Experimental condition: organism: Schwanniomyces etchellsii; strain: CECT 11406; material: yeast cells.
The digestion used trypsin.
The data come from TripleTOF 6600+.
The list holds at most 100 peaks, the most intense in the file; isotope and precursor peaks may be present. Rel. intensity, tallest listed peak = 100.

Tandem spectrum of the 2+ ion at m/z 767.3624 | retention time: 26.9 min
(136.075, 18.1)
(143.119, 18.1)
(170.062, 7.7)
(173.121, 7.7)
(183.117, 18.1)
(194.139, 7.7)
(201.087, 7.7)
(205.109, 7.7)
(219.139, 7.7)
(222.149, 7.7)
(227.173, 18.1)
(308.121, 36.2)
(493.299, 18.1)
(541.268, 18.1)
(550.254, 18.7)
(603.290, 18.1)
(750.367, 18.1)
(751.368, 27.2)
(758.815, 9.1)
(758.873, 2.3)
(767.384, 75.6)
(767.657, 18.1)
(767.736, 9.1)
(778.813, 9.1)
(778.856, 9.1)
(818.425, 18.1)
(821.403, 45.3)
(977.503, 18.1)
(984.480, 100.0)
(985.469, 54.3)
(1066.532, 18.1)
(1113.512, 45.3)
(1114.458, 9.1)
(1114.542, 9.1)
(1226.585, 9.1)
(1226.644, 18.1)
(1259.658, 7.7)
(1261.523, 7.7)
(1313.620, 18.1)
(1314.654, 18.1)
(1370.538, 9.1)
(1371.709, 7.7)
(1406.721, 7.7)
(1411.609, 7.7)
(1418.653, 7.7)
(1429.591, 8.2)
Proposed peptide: YGSLEYAEEAFVR - 0.99
Theoretical neutral mass: 1532.7147 Da; Mass error: -2.9 ppm; Intensity explained: 36%; Observed mass: 1532.710 Da
Peak labels: 750.37 y6; 821.40 y7 +A; 984.48 y8 +Y; 1113.51 y9 +E; 1226.59 y10 +L; 1313.62 y11 +S; 308.12 b3 +YGS; 550.25 b5 +LE; 136.08 imm Y